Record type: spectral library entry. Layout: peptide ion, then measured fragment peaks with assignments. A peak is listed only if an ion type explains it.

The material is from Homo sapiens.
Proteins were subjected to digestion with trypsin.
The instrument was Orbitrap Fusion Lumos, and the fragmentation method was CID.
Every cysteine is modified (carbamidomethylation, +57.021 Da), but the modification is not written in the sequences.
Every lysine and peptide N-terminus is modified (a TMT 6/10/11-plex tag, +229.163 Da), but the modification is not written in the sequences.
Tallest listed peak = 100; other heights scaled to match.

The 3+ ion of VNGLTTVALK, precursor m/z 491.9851
376.285: 100 "y1"
471.353: 12 "y2-H2O"
489.360: 6 "y2"
560.403: 85 "y3"
613.407: 3 "b4"
659.440: 3 "y4"
714.446: 3 "b5"
797.451: 8 "b6-H2O"
815.473: 12 "b6"
985.635: 6 "b8"
986.625: 2 "b8 M+1"
Match confidence: 99%